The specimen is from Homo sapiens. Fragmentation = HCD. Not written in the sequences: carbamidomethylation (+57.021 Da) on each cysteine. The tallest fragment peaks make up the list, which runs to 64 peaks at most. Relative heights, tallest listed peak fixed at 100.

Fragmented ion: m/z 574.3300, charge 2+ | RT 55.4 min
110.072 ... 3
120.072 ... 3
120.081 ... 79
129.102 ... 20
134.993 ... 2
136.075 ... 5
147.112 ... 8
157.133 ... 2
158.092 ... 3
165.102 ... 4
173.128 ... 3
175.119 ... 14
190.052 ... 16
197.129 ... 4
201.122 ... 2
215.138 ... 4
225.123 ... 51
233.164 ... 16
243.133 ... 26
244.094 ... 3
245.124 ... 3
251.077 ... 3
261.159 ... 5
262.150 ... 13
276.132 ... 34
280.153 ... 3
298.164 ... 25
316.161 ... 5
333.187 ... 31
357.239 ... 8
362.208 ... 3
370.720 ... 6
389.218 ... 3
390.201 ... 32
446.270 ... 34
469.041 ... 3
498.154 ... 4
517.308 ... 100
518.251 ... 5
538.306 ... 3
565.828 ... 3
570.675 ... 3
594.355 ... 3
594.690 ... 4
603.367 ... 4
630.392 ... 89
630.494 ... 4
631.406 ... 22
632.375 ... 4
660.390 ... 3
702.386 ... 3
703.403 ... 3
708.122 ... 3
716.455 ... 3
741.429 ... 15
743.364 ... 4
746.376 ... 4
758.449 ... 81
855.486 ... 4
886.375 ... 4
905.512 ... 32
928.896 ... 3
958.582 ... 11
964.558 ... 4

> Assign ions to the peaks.
175.119 = y1 +R, 262.150 = y2 +S, 333.187 = y3 +A, 446.270 = y4 +L, 517.308 = y5 +A, 630.392 = y6 +I, 758.449 = y7 +Q, 905.512 = y8 +F, 243.133 = b2 +(ac)-SL, 390.201 = b3 +F, 702.386 = b6 +QIA, 158.092 = y1-NH3, 245.124 = y2-NH3, 316.161 = y3-NH3, 741.429 = y7-NH3, 370.720 = y7-H2O²⁺, 225.123 = b2-H2O, 215.138 = a2, 362.208 = a3, 233.164 = int. LF-CO, 261.159 = int. LF, 276.132 = int. FQ, 389.218 = int. LFQ, 120.081 = imm(F)

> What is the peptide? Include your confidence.
#1 (ac)-SLFQIALASR [0.99]

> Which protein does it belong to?
Rho guanine nucleotide exchange factor 10 (ARHGEF10, O15013), residues 479 to 488.

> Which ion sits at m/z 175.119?
m/z: 175.119 | Ion: y1 | Description: the last residue (R), charge 1+

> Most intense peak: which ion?
The peak at m/z 517.308 comes from y5, that is, the last 5 residues (ALASR), charge 1+.

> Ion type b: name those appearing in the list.
b2, b3 and b6.